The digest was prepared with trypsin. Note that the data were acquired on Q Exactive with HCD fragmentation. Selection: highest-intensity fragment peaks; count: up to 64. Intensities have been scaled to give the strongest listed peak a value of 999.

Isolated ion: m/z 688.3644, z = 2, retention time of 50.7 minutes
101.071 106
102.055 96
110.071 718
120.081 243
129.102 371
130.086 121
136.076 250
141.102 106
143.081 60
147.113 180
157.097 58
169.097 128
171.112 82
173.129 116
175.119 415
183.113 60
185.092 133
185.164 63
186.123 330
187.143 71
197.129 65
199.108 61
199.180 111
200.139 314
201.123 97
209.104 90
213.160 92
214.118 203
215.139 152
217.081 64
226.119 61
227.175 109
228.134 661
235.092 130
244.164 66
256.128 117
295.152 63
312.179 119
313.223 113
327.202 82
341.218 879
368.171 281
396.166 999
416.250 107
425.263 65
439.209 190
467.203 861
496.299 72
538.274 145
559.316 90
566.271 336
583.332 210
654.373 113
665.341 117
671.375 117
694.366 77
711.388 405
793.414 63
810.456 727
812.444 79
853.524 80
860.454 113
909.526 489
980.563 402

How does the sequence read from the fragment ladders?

The precursor ion (m/z 688.3644, charge 2+) has a neutral mass of 1374.714 Da.

y series, read from the C-terminus, beginning at water plus a proton (19.018):
y1 175.119: +156.101 = R
y2 312.179: +137.060 = H
y3 425.263: +113.084 = L/I
y4 496.299: +71.036 = A
y5 583.332: +87.033 = S
y6 711.388: +128.056 = Q
y7 810.456: +99.068 = V
y8 909.526: +99.070 = V
y9 980.563: +71.037 = A
MH+ minus the last y ion: 395.16 = a gap, left open

The b ladder begins at 1.007 (a proton) and is read from the N-terminus:
b? 396.166: +395.159 = a gap, left open
b? 467.203: +71.037 = A
b? 566.271: +99.068 = V
b? 665.341: +99.070 = V

Putting the steps together: (395.159 Da)AVVQSALHR. This is not a full sequence. Mass does not tell L from I, so L stands for either.

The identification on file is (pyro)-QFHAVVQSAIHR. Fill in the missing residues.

(pyro)-QFH weighs 395.159, for the gap of 395.159.
Total: 1374.716 Da calculated, 1374.714 Da from the precursor.

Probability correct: 0.99
Peak annotations: imm. Q at 101.071; imm. H at 110.071; imm. F at 120.081; int AV at 171.112; y1 at 175.119; int VQ-CO at 200.139; int HA at 209.104; int VQ at 228.134; y2-NH3 at 295.152; y2 at 312.179; int VVQ at 327.202; a3 at 368.171; b3 at 396.166; y3 at 425.263; a4 at 439.209; b4 at 467.203; y4 at 496.299; a5 at 538.274; y10++ at 559.316; b5 at 566.271; y5 at 583.332; b6 at 665.341; y6-NH3 at 694.366; y6 at 711.388; y7 at 810.456; y8 at 909.526; y9 at 980.563